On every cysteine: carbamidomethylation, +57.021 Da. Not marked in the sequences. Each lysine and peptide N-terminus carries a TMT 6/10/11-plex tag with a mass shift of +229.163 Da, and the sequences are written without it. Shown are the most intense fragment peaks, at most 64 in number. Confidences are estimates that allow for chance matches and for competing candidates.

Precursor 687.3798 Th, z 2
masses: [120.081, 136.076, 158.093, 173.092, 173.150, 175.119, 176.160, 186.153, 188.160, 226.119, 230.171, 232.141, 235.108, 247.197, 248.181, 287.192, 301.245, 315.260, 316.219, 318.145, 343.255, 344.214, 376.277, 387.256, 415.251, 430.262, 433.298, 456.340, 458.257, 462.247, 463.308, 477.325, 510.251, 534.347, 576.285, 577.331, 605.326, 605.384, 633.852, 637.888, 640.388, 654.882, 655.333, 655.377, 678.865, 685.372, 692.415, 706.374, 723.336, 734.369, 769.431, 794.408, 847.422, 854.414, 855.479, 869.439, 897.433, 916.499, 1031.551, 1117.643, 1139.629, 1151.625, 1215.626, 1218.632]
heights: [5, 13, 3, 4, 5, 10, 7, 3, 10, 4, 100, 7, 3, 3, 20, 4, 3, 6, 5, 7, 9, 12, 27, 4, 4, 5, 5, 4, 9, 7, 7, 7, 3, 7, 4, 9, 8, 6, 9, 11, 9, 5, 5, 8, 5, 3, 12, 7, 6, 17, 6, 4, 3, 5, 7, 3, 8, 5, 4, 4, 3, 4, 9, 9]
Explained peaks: y1 at 376.277, y2 at 477.325, y3 at 640.388, y4 at 769.431, y5 at 916.499, b1 at 344.214, b2 at 458.257, b3 at 605.326, b4 at 734.369, b5 at 897.433, a1 at 316.219, a2 at 430.262, a3 at 577.331, a4 at 706.374, a5 at 869.439, parent-NH3²⁺ at 678.865, F immonium at 120.081, Y immonium at 136.076, intact tag at 230.171
Proposed peptides: {"NNFEYTK": "secure"}
Formula: C57[13C]8H98N12[15N]2O18
Theoretical neutral mass: 1372.7393 Da
Intensity explained: 49%
Backbone bonds with an ion: 6 of 6
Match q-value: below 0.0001
Source protein: Dedicator of cytokinesis protein 11 (Dock11, A2AF47)
Residues: 1511-1517

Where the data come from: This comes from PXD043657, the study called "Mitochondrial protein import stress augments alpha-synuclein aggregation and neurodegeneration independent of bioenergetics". Sample source (organism): Mus musculus. Conditions of this sample: material: spinal cord, Triton X-100 insoluble fraction; extract: 0.5% Triton X-100 insoluble fraction. Proteins were cut into peptides with trypsin. Spectra were acquired on Orbitrap Fusion Lumos.